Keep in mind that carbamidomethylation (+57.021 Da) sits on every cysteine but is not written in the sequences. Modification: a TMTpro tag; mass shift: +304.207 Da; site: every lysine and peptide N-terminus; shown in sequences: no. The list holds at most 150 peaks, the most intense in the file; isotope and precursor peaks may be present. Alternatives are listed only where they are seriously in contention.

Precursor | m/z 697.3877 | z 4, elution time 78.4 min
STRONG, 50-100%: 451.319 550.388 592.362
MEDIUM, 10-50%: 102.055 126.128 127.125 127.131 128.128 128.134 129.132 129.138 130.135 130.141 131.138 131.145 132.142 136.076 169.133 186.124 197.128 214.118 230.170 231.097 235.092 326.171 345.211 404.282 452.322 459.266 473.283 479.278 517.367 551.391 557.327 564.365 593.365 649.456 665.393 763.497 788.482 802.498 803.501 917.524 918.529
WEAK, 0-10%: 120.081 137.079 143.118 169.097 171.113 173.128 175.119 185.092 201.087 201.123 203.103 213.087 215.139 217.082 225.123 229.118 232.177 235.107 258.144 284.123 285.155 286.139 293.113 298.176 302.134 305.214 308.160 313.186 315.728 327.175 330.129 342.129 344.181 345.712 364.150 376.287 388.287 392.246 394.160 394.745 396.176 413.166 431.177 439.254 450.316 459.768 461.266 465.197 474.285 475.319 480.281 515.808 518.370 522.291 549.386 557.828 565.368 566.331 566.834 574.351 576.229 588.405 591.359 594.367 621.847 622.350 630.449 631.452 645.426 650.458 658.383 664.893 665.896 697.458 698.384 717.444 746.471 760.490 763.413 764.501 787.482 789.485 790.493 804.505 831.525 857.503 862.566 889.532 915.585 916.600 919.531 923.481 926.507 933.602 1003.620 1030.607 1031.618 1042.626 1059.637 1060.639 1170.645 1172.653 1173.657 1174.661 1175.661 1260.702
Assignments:
* 451.319 = y(1)
* 550.388 = y(2)
* 649.456 = y(3)
* 763.497 = y(4)
* 862.566 = y(5)
* 933.602 = y(6)
* 392.246 = b(1)
* 479.278 = b(2)
* 592.362 = b(3)
* 788.482 = b(5)
* 917.524 = b(6)
* 1030.607 = b(7)
* 1260.702 = b(9)
* 746.471 = y(4)-NH3
* 926.507 = y(14)-H2O^2
* 461.266 = b(2)-H2O
* 574.351 = b(3)-H2O
* 564.365 = a(3)
* 760.490 = a(5)
* 889.532 = a(6)
* 143.118 = int. AV-CO
* 169.133 = int. PV-CO
* 171.113 = int. AV
* 173.128 = int. SL-CO
* 186.124 = int. VN-CO
* 197.128 = int. PV
* 201.087 = int. EA
* 201.123 = int. SL
* 203.103 = int. TE-CO
* 213.087 = int. TE-H2O
* 214.118 = int. VN
* 215.139 = int. LT
* 229.118 = int. VE
* 231.097 = int. TE
* 235.107 = int. YA
* 284.123 = int. TEA-H2O
* 285.155 = int. AVN
* 293.113 = int. EY
* 298.176 = int. SLP
* 302.134 = int. TEA
* 308.160 = int. PVE-H2O
* 313.186 = int. VNV
* 326.171 = int. PVE
* 330.129 = int. EAE
* 344.181 = int. ELT
* 364.150 = int. EYA
* 394.160 = int. TEY
* 431.177 = int. TEAE
* 439.254 = int. LPVE
* 465.197 = int. TEYA
* 102.055 = imm E
* 136.076 = imm Y
* 305.214 = cleaved tag
* 126.128 = reporter ion
* 127.125 = reporter ion
* 127.131 = reporter ion
* 128.128 = reporter ion
* 128.134 = reporter ion
* 129.132 = reporter ion
* 129.138 = reporter ion
* 130.135 = reporter ion
* 130.141 = reporter ion
* 131.138 = reporter ion
* 131.145 = reporter ion
* 132.142 = reporter ion
* 137.079 = imm Y 13C
* 327.175 = int. PVE 13C
* 452.322 = y(1) 13C
* 480.281 = b(2) 13C
* 551.391 = y(2) 13C
* 565.368 = a(3) 13C
* 593.365 = b(3) 13C
* 594.367 = b(3) 13C2
* 650.458 = y(3) 13C
* 764.501 = y(4) 13C
* 789.485 = b(5) 13C
* 790.493 = b(5) 13C2
* 918.529 = b(6) 13C
* 919.531 = b(6) 13C2
* 1031.618 = b(7) 13C
Leading candidate: SSLPVELTEAETEYAVNVVK
How sure: 0.99
Alternatives: none close
Chemical formula: C112[13C]14H206N24[15N]4O41; Calculated monoisotopic mass: 2785.5246 Da; Mass error: -1.1 ppm; Explained intensity: 70%; Backbone bonds with an ion: 13 of 19; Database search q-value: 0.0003

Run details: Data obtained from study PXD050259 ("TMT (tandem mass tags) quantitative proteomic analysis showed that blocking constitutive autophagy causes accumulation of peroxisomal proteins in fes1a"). The biological source of the sample is Arabidopsis thaliana. Recorded for this sample: material: seedlings; medium: MS solid medium. The proteins had been digested by trypsin. Recorded with HCD fragmentation (instrument: Q Exactive HF).